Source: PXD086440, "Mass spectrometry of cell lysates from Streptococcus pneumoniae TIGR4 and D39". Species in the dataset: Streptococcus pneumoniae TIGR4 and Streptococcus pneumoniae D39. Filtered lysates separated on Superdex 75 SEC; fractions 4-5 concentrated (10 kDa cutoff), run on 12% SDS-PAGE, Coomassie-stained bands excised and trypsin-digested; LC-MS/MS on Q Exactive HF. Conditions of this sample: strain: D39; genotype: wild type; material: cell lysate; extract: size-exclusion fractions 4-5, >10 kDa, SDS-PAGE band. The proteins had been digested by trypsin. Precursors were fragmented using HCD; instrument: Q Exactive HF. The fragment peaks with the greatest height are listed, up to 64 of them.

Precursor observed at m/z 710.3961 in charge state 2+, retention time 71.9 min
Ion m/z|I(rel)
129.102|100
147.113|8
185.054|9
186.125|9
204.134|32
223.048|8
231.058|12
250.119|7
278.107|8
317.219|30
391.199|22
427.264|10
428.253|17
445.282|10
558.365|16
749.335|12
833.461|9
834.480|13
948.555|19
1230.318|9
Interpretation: DDLKNYLIQLGK
Conf.: almost certain, 99%
Mods: none
Monoisotopic mass: 1418.7769 Da
Mass error: +0.5 ppm
Neutral mass: 1418.778 Da
Residues the ladder does not order: L3-K4, N5-Y6
Fragment annotation:
129.102	y1-18
147.113	y1
186.125	y2-18
204.134	y2
231.058	b2
317.219	y3
391.199	int NYL
427.264	y4-18
428.253	y4-17
445.282	y4
558.365	y5
749.335	b6
948.555	y8